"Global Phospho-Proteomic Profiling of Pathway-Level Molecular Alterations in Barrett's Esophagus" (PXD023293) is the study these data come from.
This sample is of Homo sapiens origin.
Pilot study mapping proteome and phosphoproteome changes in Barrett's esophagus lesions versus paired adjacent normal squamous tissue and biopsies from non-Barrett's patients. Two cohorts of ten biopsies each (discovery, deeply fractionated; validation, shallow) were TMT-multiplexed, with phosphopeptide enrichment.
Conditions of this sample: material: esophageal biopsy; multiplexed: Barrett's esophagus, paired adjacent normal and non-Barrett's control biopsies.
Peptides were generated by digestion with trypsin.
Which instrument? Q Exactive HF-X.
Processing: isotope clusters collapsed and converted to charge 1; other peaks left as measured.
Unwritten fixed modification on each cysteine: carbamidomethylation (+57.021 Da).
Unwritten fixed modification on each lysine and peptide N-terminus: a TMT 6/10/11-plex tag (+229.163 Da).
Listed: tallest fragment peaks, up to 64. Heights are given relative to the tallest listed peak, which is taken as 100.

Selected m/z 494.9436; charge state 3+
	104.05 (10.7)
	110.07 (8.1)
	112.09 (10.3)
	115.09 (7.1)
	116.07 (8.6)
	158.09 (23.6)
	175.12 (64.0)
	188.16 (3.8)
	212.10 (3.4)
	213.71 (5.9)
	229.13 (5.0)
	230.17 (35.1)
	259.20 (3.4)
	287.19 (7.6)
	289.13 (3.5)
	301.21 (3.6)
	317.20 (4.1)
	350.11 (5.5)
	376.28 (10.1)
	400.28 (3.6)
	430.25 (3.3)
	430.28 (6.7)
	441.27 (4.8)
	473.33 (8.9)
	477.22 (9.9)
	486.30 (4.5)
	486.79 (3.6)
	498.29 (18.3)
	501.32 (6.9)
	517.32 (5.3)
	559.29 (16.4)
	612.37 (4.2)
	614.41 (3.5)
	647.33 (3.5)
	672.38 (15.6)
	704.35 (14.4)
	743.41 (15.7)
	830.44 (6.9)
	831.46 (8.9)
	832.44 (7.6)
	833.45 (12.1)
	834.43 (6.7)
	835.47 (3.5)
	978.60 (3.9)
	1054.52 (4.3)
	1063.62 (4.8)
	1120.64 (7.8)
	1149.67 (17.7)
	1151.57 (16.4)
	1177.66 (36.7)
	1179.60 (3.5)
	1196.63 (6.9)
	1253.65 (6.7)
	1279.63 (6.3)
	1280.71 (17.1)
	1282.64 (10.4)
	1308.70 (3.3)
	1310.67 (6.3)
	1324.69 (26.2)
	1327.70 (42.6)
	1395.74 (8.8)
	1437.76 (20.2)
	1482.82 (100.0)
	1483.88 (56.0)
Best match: GPGGPR(+28.03)GGLGGGMR
Posterior probability: 90%
Mods: dimethylation on R6; Elemental formula: C59[13C]4H108N21[15N]O17S; Theoretical neutral mass: 1481.8088 Da; Share of listed intensity explained: 50%; Backbone bonds with an ion: 10 of 13; Observed mass: 1481.809 Da
Assignments:
	104.05 (10.7) immonium M
	110.07 (8.1) n/a
	112.09 (10.3) immonium R-NH3
	115.09 (7.1) n/a
	116.07 (8.6) n/a
	158.09 (23.6) y1-NH3
	175.12 (64.0) y1
	188.16 (3.8) n/a
	212.10 (3.4) int PGG
	213.71 (5.9) n/a
	229.13 (5.0) n/a
	230.17 (35.1) tag ion
	259.20 (3.4) a1
	287.19 (7.6) b1
	289.13 (3.5) y2-NH3
	301.21 (3.6) n/a
	317.20 (4.1) n/a
	350.11 (5.5) n/a
	376.28 (10.1) n/a
	400.28 (3.6) n/a
	430.25 (3.3) n/a
	430.28 (6.7) n/a
	441.27 (4.8) b3
	473.33 (8.9) n/a
	477.22 (9.9) y5
	486.30 (4.5) n/a
	486.79 (3.6) n/a
	498.29 (18.3) b4
	501.32 (6.9) n/a
	517.32 (5.3) n/a
	559.29 (16.4) n/a
	612.37 (4.2) n/a
	614.41 (3.5) n/a
	647.33 (3.5) y7
	672.38 (15.6) n/a
	704.35 (14.4) y8
	743.41 (15.7) n/a
	830.44 (6.9) n/a
	831.46 (8.9) n/a
	832.44 (7.6) n/a
	833.45 (12.1) n/a
	834.43 (6.7) n/a
	835.47 (3.5) n/a
	978.60 (3.9) n/a
	1054.52 (4.3) n/a
	1063.62 (4.8) b10
	1120.64 (7.8) b11
	1149.67 (17.7) a12
	1151.57 (16.4) n/a
	1177.66 (36.7) b12
	1179.60 (3.5) y13-NH3
	1196.63 (6.9) y13
	1253.65 (6.7) n/a
	1279.63 (6.3) n/a
	1280.71 (17.1) a13
	1282.64 (10.4) n/a
	1308.70 (3.3) b13
	1310.67 (6.3) n/a
	1324.69 (26.2) n/a
	1327.70 (42.6) n/a
	1395.74 (8.8) n/a
	1437.76 (20.2) n/a
	1482.82 (100.0) precursor
	1483.88 (56.0) n/a